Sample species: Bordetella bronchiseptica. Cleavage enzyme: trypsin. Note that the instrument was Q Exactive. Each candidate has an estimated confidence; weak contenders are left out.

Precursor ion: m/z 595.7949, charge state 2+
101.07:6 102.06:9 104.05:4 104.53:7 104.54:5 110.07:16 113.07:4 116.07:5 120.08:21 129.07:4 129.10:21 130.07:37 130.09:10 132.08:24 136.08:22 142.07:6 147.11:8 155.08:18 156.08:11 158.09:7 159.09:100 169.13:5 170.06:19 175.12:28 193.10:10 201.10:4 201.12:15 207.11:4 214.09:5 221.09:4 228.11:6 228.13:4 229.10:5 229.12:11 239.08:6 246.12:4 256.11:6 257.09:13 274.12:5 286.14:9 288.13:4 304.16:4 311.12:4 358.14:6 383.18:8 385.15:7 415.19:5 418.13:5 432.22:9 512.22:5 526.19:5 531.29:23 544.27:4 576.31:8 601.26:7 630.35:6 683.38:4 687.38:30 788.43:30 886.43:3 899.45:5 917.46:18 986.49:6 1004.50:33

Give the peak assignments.
175.12 [y1], 304.16 [y2], 432.22 [y3], 531.29 [y4], 630.35 [y5], 687.38 [y6], 788.43 [y7], 917.46 [y8], 1004.50 [y9], 274.12 [b2], 158.09 [y1-NH3], 415.19 [y3-NH3], 899.45 [y8-H2O], 986.49 [y9-H2O], 256.11 [b2-H2O], 385.15 [b3-H2O], 246.12 [a2], 228.13 [int. VQ], 101.07 [imm(Q)], 102.06 [imm(E)], 159.09 [imm(W)]

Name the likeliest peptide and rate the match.
- WSETGVVQER - 99%

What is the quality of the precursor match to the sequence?
The error is +2.1 ppm, given a calculated m/z of 595.7937.

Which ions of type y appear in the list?
y1, y2, y3, y4, y5, y6, y7, y8 and y9.

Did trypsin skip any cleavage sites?
None.